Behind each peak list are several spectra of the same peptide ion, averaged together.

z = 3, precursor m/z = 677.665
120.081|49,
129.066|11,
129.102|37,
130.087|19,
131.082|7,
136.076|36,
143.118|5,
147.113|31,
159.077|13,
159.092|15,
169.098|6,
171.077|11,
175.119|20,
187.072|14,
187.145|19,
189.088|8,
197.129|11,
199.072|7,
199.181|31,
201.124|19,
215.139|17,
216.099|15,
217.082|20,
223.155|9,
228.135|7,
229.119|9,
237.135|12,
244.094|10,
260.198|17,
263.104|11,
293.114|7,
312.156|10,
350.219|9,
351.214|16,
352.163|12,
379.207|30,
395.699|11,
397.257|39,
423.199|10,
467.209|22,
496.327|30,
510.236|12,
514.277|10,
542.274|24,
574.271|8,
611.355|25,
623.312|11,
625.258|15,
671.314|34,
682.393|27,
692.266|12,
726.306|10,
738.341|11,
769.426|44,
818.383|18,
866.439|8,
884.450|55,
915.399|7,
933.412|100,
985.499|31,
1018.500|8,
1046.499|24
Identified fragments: [(147.113, "y1 +K"), (260.198, "y2 +L"), (397.257, "y3 +H"), (496.327, "y4 +V"), (611.355, "y5 +D"), (682.393, "y6 +A"), (769.426, "y7 +S"), (884.450, "y8 +D"), (985.499, "y9 +T"), (129.066, "b2 +AG"), (379.207, "b4 +LH"), (542.274, "b5 +Y"), (671.314, "b6 +E"), (818.383, "b7 +F"), (933.412, "b8 +D"), (467.209, "b8 2+"), (1046.499, "b9 +L"), (574.271, "b10 2+ +T"), (129.102, "y1-H2O"), (130.087, "y1-NH3"), (866.439, "y8-H2O"), (915.399, "b8-H2O"), (351.214, "a4"), (514.277, "a5"), (1018.500, "a9"), (131.082, "SA-CO internal"), (159.077, "SA internal"), (187.072, "AD internal"), (187.145, "LT-CO internal"), (189.088, "TD-CO internal"), (197.129, "LT-H2O internal"), (199.072, "TD-H2O internal"), (201.124, "DL-CO internal"), (215.139, "LT internal"), (217.082, "TD internal"), (229.119, "DL internal"), (237.135, "VH internal"), (263.104, "FD internal"), (293.114, "YE internal"), (350.219, "VHL internal"), (352.163, "DVH internal"), (423.199, "ADVH internal"), (120.081, "imm. F"), (136.076, "imm. Y")]
Candidate sequences: {"AGLHYEFDLTDSADVHLK": "99%"}
Modifications: none
Monoisotopic mass: 2029.9745 Da
Bond coverage: 15 of 17

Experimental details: The material is from Escherichia coli. Fragmentation method: HCD.